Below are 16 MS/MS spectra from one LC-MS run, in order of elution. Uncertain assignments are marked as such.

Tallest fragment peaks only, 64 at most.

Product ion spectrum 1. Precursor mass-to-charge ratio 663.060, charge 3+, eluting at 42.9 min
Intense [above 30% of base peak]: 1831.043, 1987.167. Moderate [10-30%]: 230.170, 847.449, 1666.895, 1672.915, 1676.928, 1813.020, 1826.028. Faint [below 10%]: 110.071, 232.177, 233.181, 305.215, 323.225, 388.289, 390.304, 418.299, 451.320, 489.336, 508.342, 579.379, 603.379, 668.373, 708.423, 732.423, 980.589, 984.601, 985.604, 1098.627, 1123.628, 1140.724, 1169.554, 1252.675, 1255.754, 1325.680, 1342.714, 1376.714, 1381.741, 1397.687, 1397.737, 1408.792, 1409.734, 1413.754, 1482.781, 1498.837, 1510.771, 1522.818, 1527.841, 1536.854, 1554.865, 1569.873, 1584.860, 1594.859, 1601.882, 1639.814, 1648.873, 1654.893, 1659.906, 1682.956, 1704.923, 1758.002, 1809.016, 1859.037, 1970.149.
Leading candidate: [TMTpro]-LANEDK[TMTpro]EQK[TMTpro] 90%
Assignments:
1987.167 p+
847.449 b5+
451.320 y1+
305.215 cleaved tag
1140.724 y4+
418.299 b1+
1569.873 y8+
579.379 y2+
708.423 y3+
1536.854 b8+
1498.837 y7+
489.336 b2+
1408.792 b7+
390.304 a1+
732.423 b4+
603.379 b3+
1255.754 y5+

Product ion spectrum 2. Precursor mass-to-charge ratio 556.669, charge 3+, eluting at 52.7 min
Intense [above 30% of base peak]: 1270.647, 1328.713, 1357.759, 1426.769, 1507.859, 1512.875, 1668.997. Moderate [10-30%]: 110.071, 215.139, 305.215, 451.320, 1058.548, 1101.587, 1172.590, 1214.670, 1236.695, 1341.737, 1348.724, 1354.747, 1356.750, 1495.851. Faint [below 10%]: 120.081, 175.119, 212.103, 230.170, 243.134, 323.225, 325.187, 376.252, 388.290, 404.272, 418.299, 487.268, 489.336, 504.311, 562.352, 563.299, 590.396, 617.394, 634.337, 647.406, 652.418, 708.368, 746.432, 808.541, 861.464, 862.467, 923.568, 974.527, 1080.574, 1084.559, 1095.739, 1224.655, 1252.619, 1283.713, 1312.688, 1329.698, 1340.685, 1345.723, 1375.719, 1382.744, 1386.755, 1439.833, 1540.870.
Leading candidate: [TMTpro]-AQIEDSLRK[TMTpro] 90%
Assignments:
451.320 y1+
305.215 cleaved tag
504.311 b2+
746.432 b4+
617.394 b3+
404.272 y4++
376.252 b1+
590.396 y2-NH3+
861.464 b5+

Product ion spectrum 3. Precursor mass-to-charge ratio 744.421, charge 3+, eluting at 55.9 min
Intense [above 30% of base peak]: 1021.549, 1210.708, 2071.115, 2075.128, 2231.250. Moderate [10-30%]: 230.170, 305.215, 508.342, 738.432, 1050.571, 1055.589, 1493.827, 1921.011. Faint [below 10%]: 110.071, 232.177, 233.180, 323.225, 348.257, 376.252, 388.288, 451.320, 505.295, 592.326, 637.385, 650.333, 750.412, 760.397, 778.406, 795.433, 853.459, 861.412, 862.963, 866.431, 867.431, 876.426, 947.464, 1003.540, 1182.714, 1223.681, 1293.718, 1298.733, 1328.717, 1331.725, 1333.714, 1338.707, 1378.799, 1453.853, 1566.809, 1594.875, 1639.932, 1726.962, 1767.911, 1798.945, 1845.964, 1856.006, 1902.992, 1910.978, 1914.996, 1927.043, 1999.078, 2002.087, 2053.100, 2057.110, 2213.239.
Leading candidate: [TMTpro]-AESWK[TMTpro]PADTEGK[TMTpro] 99%
Assignments:
2231.250 p+
1021.549 y7+
1210.708 b5+
738.432 y4+
1493.827 b8+
508.342 y2+
305.215 cleaved tag
1182.714 a5+
778.406 b4+
853.459 y5+
376.252 b1+
505.295 b2+
592.326 b3+
1453.853 y8+
451.320 y1+
750.412 a4+
637.385 y3+
1726.962 y10+
1003.540 y7-H2O+
1378.799 b7+
1856.006 y11+
348.257 a1+
1639.932 y9+
760.397 b4-H2O+
1594.875 b9+

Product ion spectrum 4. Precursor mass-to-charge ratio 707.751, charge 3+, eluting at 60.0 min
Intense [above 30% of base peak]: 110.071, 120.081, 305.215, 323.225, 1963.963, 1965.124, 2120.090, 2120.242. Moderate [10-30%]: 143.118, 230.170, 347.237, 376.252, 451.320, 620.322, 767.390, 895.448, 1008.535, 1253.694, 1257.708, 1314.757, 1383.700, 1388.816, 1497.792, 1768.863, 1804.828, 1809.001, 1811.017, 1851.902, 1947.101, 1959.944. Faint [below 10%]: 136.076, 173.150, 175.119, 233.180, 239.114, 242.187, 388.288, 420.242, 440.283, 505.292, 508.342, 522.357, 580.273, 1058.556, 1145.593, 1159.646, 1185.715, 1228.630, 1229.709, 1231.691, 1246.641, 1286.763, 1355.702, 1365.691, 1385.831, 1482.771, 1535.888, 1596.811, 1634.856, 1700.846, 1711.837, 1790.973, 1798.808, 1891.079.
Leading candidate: [TMTpro]-AITEEEK[TMTpro]NFK[TMTpro] 60%; alternatively another sequence or form 40%
Assignments:
120.081 F immonium
305.215 cleaved tag
451.320 y1+
376.252 b1+

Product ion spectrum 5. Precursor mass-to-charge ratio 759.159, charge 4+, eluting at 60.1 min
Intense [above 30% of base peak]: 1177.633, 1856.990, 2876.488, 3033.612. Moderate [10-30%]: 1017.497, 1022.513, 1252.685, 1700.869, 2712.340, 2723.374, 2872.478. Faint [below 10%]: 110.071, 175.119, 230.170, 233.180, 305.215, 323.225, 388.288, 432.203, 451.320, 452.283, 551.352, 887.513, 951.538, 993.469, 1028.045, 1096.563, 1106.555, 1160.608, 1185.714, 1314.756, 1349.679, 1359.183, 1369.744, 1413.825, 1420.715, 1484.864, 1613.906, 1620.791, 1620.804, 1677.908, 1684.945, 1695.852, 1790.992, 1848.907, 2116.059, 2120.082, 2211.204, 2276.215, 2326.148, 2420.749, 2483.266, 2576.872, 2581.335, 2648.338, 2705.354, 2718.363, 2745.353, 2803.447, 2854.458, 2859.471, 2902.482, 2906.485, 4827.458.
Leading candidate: [TMTpro]-FVSK[TMTpro]DEVAEAGDPESK[TMTpro]PC[Carbamidomethyl]R 99%
Assignments:
1177.633 y7+
3033.612 p+
1856.990 b12+
1613.906 b9+
1314.756 b6+
1413.825 b7+
1185.714 b5+
951.538 y5+
1484.864 b8+
1349.679 y9+
1420.715 y10+
305.215 cleaved tag
432.203 y3+
1848.907 y14+
175.119 y1+
452.283 b1+
1684.945 b10+
551.352 b2+
1160.608 y7-NH3+
2483.266 y17+
1620.791 y12+

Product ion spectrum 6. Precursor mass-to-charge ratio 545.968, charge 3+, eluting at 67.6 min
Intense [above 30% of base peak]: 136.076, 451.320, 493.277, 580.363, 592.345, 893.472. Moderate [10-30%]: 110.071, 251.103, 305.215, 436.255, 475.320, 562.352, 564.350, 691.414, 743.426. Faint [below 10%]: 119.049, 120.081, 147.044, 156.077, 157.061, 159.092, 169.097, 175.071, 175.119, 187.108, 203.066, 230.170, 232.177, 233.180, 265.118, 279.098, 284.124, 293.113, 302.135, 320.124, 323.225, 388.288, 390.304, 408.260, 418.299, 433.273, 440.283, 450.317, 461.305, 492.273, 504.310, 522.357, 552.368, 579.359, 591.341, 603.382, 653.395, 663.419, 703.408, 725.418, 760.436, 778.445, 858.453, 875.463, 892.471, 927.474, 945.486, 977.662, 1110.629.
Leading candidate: [TMTpro]-MGVVSDYEK[TMTpro] 99%
Assignments:
592.345 b3+
136.076 Y immonium
451.320 y1+
580.363 y2+
493.277 b2+
893.472 b6+
564.350 a3+
691.414 b4+
562.352 y2-H2O+
743.426 y3+
251.103 int. DY-CO
436.255 b1+
305.215 cleaved tag
778.445 b5+
945.486 y5+
265.118 int. YE-CO
858.453 y4+
760.436 b5-H2O+
293.113 int. YE
203.066 int. SD
284.124 int. VSD-H2O
663.419 a4+
875.463 b6-H2O+
169.097 int. VS-H2O
408.260 a1+
927.474 y5-H2O+
187.108 int. VS
175.071 int. SD-CO
302.135 int. VSD
279.098 int. DY
725.418 y3-H2O+

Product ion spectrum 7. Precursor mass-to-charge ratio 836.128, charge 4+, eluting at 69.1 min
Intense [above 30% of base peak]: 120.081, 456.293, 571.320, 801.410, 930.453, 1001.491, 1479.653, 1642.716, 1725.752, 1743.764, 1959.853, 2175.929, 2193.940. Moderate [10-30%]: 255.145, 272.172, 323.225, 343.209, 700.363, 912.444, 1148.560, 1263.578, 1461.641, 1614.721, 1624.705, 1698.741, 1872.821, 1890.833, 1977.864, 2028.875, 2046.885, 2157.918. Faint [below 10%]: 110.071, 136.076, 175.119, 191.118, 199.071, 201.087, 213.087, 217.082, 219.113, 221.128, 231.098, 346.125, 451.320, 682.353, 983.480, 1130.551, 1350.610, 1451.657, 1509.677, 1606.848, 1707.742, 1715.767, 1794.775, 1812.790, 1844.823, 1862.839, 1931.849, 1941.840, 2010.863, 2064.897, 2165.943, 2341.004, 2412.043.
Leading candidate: [TMTpro]-TDSTHSSNESEYTFSSEFAETEDIAPR 99%
Assignments:
120.081 F immonium
1725.752 b13-H2O+
1743.764 b13+
801.410 y7+
1642.716 b12+
930.453 y8+
1001.491 y9+
1479.653 b11+
456.293 y4+
2193.940 b17+
2175.929 b17-H2O+
571.320 y5+
1959.853 b15-H2O+
700.363 y6+
1872.821 b14-H2O+
343.209 y3+
1890.833 b14+
1977.864 b15+
272.172 y2+
2046.885 b16-H2O+
1148.560 y10+
1263.578 b9+
912.444 y8-H2O+
1614.721 a12+
1461.641 b11-H2O+
1624.705 b12-H2O+
255.145 y2-NH3+
2064.897 b16+
983.480 y9-H2O+
175.119 y1+
136.076 Y immonium
1844.823 y16-H2O+
1350.610 b10+
1862.839 y16+
1451.657 y13+
1715.767 a13+
2341.004 b18+
217.082 int. ES
2165.943 a17+
110.071 H immonium
219.113 int. FA
201.087 int. AE
191.118 int. FA-CO
1130.551 y10-H2O+
231.098 int. ET
346.125 int. ESE
2412.043 b19+
199.071 int. ES-H2O
213.087 int. ET-H2O
682.353 y6-H2O+

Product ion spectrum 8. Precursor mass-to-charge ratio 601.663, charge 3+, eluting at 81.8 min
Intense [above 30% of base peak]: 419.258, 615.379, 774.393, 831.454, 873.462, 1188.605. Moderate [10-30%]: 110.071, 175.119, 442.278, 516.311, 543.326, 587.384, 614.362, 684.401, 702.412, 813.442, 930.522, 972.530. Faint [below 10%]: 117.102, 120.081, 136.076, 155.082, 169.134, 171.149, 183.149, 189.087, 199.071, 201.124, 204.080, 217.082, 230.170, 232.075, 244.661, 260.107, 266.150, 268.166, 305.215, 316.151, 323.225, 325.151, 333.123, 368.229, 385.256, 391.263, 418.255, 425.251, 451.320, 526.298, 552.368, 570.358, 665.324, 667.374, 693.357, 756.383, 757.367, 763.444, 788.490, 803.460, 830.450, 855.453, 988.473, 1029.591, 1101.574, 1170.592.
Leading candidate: [TMTpro]-NPVSEVVC[Carbamidomethyl]ATGPLR 99%
Assignments:
419.258 b1+
774.393 y7+
831.454 b5+
873.462 y8+
615.379 b3+
1188.605 y11+
684.401 b4-H2O+
614.362 y6+
543.326 y5+
587.384 a3+
702.412 b4+
442.278 y4+
930.522 b6+
813.442 b5-H2O+
516.311 b2+
175.119 y1+
972.530 y9+
217.082 int. SE
425.251 y4-NH3+
368.229 y3-NH3+
385.256 y3+
1101.574 y10+
803.460 a5+
757.367 y7-NH3+
305.215 cleaved tag
1029.591 b7+
204.080 int. C[Carbamidomethyl]A-CO
1170.592 y11-H2O+
756.383 y7-H2O+
526.298 y5-NH3+
199.071 int. SE-H2O
316.151 int. VSE
260.107 int. VC[Carbamidomethyl]
391.263 a1+
232.075 int. C[Carbamidomethyl]A
268.166 int. GPL
155.082 int. GP
333.123 int. C[Carbamidomethyl]AT
189.087 int. SE-CO
855.453 y8-H2O+

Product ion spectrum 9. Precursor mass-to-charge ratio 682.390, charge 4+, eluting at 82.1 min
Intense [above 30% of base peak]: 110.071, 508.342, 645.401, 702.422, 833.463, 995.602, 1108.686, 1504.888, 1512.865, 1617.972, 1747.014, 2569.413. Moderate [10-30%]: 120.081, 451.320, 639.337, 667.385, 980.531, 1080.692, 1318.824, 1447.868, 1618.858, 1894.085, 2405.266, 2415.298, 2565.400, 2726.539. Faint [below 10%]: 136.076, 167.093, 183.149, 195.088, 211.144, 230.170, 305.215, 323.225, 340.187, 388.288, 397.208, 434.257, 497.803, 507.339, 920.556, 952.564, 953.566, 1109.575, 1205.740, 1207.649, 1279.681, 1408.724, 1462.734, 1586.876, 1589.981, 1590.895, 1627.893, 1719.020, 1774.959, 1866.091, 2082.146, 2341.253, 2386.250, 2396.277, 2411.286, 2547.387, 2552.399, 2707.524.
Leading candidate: [TMTpro]-EK[TMTpro]EIPIEGLEFMGHGK[TMTpro] 99%
Assignments:
1108.686 b4+
1504.888 b8+
1747.014 b10+
508.342 y2+
702.422 y4+
110.071 H immonium
645.401 y3+
995.602 b3+
833.463 y5+
1617.972 b9+
1447.868 b7+
1318.824 b6+
120.081 F immonium
1894.085 b11+
1618.858 y12+
2726.539 p+
451.320 y1+
980.531 y6+
1080.692 a4+
639.337 int. PIEGLE
1589.981 a9+
1109.575 y7+
1205.740 b5+
1408.724 y10+
305.215 cleaved tag
183.149 int. IP-CO
195.088 int. GH
340.187 int. EIP
434.257 b1+
397.208 int. PIEG
1719.020 a10+
1866.091 a11+
167.093 int. GH-CO
2082.146 b13+
1279.681 y9+
211.144 int. IP

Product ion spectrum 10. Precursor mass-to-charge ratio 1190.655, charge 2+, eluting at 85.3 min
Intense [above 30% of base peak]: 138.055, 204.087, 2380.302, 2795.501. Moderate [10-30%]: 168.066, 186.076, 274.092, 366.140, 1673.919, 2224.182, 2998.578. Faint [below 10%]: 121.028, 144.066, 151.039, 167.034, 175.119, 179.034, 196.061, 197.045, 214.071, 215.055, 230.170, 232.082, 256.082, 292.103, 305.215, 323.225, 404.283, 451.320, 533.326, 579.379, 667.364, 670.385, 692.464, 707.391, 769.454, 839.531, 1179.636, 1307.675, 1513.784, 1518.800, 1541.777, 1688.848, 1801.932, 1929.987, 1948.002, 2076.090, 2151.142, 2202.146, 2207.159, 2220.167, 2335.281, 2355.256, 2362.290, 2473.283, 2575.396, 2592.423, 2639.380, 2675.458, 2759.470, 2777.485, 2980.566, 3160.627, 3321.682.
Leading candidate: [TMTpro]-SVTDSIRDEYAFLQK[TMTpro] 90%
Assignments:
2380.302 p+
1673.919 y11+
451.320 y1+
1929.987 b14+
707.391 b4+
579.379 y2+
305.215 cleaved tag
1513.784 a11+
1801.932 b13+
1688.848 b12+
1307.675 b9+
692.464 y3+
839.531 y4+
1541.777 b11+

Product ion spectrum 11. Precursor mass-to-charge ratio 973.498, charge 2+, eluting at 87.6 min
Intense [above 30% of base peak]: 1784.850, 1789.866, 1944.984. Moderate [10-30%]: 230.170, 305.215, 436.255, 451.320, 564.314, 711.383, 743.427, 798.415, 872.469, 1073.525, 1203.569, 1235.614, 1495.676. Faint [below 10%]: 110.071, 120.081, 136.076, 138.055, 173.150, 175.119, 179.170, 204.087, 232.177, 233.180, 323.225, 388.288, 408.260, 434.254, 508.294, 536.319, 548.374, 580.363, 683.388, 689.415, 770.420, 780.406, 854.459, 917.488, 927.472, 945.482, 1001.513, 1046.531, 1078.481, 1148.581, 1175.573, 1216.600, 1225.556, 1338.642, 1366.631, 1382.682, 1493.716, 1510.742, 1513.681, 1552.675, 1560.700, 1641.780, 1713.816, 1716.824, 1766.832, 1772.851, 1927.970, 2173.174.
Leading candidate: [TMTpro]-MQFSFEEYEK[TMTpro] 99%
Assignments:
451.320 y1+
436.255 b1+
1203.569 b7+
564.314 b2+
743.427 y3+
711.383 b3+
1235.614 y7+
798.415 b4+
305.215 cleaved tag
872.469 y4+
1495.676 b9+
580.363 y2+
1001.513 y5+
1366.631 b8+
1148.581 y6+
1382.682 y8+
945.482 b5+
683.388 a3+
408.260 a1+
1510.742 y9+
917.488 a5+
1175.573 a7+
1338.642 a8+
536.319 a2+
854.459 y4-H2O+
927.472 b5-H2O+
780.406 b4-H2O+
770.420 a4+
1493.716 y9-NH3+
120.081 F immonium
136.076 Y immonium

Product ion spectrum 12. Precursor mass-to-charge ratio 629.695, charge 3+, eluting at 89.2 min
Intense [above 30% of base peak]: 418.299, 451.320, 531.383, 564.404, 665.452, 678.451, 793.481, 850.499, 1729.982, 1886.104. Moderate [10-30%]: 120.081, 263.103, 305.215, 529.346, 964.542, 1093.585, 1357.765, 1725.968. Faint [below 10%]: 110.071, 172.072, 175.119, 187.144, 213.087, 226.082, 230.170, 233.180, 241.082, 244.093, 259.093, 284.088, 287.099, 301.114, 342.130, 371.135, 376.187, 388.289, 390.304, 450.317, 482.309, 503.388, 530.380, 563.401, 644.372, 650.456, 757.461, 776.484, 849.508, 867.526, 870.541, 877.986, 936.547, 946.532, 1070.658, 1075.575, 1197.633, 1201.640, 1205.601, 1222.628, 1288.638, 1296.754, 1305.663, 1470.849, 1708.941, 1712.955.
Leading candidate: [TMTpro]-LIFDGNEETLK[TMTpro] 99%
Assignments:
451.320 y1+
531.383 b2+
793.481 b4+
564.404 y2+
418.299 b1+
665.452 y3+
678.451 b3+
850.499 b5+
964.542 b6+
120.081 F immonium
1093.585 b7+
263.103 int. FD
305.215 cleaved tag
390.304 a1+
776.484 y4-H2O+
936.547 a6+
1075.575 b7-H2O+
650.456 a3+
244.093 int. NE
1305.663 b9-H2O+
503.388 a2+
172.072 int. GN
241.082 int. EE-H2O
287.099 int. DGN
226.082 int. NE-H2O
1205.601 b8-NH3+
946.532 b6-H2O+
259.093 int. EE
1222.628 b8+
376.187 int. IFD
301.114 int. GNE
Likely interfering peptide: [TMTpro]-ERPETVLIDLIQR, charge 3, m/z 629.37; its peaks: y1+ 175.119, y4+ 529.346, y5+ 644.372, y6+ 757.461, y7+ 870.541, y9+ 1070.658, y11+ 1296.754, b9+ 1357.765, b10+ 1470.849

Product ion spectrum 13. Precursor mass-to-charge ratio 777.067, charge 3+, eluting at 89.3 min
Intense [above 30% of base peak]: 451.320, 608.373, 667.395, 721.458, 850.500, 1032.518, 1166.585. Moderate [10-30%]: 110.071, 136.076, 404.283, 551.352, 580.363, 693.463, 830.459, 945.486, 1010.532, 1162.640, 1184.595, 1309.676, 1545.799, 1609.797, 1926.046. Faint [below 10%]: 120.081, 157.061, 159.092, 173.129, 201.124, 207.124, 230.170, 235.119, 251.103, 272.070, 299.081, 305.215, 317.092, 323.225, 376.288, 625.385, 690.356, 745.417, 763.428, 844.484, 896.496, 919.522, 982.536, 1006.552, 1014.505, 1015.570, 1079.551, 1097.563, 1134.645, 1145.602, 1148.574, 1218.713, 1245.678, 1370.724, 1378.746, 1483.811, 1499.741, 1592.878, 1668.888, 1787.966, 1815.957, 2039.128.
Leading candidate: [TMTpro]-VFGIEC[Carbamidomethyl]SSISDYSEK[TMTpro] 99%
Assignments:
850.500 b5+
721.458 b4+
667.395 y3+
608.373 b3+
1032.518 y6+
1166.585 b8-H2O+
451.320 y1+
830.459 y4+
580.363 y2+
136.076 Y immonium
404.283 b1+
1010.532 b6+
945.486 y5+
1184.595 b8+
551.352 b2+
693.463 a4+
1097.563 b7+
120.081 F immonium
305.215 cleaved tag
1014.505 y6-H2O+
173.129 int. SI-CO
251.103 int. YS
982.536 a6+
1145.602 y7+
1499.741 b11+
1079.551 b7-H2O+
376.288 a1+
201.124 int. SI

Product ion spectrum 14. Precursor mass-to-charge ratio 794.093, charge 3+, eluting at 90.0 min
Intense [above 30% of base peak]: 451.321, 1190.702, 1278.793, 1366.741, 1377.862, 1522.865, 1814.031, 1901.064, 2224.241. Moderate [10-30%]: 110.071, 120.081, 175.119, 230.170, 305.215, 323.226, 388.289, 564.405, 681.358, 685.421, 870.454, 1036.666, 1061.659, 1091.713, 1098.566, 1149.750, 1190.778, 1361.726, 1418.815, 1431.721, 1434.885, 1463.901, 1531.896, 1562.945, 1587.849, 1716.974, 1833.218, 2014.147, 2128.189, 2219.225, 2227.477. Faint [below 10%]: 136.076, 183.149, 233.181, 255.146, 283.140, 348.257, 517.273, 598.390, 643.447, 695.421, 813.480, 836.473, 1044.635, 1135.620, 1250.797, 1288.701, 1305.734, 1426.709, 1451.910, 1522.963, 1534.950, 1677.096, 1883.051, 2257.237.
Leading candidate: [TMTpro]-SYSLDLDNQNLQSFK[TMTpro] 90%
Assignments:
451.321 y1+
870.454 b5+
305.215 cleaved tag
685.421 y3+
120.081 F immonium
1098.566 b7+
136.076 Y immonium
813.480 y4+
598.390 y2+

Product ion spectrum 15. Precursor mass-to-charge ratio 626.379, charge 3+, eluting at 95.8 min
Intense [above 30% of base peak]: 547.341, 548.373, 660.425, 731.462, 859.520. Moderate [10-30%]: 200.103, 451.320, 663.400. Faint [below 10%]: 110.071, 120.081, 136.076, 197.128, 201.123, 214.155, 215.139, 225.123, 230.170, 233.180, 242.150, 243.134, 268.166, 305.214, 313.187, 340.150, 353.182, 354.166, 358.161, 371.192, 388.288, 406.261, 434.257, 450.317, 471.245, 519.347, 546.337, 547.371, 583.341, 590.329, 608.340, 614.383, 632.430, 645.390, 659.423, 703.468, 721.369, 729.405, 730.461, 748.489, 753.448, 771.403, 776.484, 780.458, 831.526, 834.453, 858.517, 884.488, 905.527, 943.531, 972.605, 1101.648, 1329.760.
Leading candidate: [TMTpro]-ELIAQLELDPK[TMTpro] 99%
Assignments:
548.373 y2+
660.425 b3+
859.520 b5+
731.462 b4+
547.341 b2+
451.320 y1+
663.400 y3+
200.103 int. AQ
434.257 b1+
243.134 int. LE
972.605 b6+
776.484 y4+
1101.648 b7+
831.526 a5+
215.139 int. LE-CO
305.214 cleaved tag
632.430 a3+
225.123 int. LE-H2O
905.527 y5+
519.347 a2+
340.150 int. ELD-H2O
313.187 int. IAQ
242.150 int. QL
1329.760 b9+
371.192 int. QLE
471.245 int. LELD
214.155 int. QL-CO
703.468 a4+
358.161 int. ELD
645.390 y3-H2O+
406.261 a1+
353.182 int. QLE-H2O

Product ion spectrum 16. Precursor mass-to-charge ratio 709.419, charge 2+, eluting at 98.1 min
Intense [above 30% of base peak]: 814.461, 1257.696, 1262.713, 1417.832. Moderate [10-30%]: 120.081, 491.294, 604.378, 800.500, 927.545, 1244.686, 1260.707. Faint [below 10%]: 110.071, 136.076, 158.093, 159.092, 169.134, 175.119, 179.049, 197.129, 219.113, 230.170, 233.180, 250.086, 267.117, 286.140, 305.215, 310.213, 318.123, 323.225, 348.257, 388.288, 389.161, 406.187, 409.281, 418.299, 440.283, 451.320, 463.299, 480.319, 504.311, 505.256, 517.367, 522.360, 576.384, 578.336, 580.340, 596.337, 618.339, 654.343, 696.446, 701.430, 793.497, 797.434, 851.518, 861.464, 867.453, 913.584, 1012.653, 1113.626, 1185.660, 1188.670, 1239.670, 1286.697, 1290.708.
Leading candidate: [TMTpro]-WLPVLVAC[Carbamidomethyl]R 99%
Assignments:
1417.832 p+
814.461 y7+
604.378 b2+
927.545 y8+
491.294 b1+
800.500 b4+
175.119 y1+
305.215 cleaved tag
913.584 b5+
463.299 a1+
310.213 int. LPV
797.434 y7-NH3+
318.123 y2-NH3+
701.430 b3+
389.161 y3-NH3+
409.281 int. PVLV
406.187 y3+
1012.653 b6+
618.339 y5+
505.256 y4+
576.384 a2+
158.093 y1-NH3+
159.092 W immonium
480.319 int. PVLVA

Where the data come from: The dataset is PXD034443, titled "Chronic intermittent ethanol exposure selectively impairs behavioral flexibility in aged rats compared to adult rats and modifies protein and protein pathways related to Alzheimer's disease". This one is from Rattus norvegicus. The proteins were cleaved with trypsin. Measured on Q Exactive HF.